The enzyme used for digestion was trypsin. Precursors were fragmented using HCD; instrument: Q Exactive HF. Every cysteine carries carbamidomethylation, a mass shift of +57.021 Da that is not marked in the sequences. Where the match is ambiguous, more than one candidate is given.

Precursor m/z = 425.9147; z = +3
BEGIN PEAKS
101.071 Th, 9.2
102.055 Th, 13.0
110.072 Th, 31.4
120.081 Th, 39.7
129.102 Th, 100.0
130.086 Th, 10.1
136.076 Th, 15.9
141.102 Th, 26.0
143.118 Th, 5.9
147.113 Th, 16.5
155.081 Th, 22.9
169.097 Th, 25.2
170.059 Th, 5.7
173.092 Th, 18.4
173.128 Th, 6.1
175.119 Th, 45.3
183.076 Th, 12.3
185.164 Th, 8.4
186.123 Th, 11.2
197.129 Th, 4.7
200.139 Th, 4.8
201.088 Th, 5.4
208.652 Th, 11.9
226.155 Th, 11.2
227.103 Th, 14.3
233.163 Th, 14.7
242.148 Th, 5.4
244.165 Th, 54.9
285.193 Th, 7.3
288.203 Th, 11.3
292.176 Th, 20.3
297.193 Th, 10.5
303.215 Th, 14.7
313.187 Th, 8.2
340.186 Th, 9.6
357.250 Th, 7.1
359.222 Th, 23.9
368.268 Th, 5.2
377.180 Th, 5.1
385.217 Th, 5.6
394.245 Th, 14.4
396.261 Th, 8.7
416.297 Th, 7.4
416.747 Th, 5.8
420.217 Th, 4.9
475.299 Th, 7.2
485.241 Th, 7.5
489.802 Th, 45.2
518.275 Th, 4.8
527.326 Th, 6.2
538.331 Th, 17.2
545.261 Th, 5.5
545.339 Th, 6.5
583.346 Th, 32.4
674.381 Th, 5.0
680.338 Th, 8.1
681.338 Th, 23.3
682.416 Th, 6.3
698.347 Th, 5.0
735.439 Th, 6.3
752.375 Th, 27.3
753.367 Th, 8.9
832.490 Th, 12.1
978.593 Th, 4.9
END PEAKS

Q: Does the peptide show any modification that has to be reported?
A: None.

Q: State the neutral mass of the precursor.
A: Computed: 1274.722 Da. Method: (m/z − 1.00728) × 3.

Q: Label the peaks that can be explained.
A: 147.113: y1 +K, 244.165: y2 +P, 357.250: y3 +I, 583.346: y5 +PE, 292.176: y5^2, 682.416: y6 +V, 978.593: y9 +PAK, 489.802: y9^2, 538.331: y10^2 +P, 359.222: y10^3, 201.088: b2 +EA, 129.102: y1-H2O, 130.086: y1-NH3, 226.155: y2-H2O, 183.076: b2-H2O, 377.180: b4-H2O, 102.055: a1, 173.092: a2, 297.193: internal PAK, 340.186: internal PEI, 394.245: internal PPAK, 396.261: internal PAKV

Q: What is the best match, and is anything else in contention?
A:
  EAPPAKVPEIPK [99%]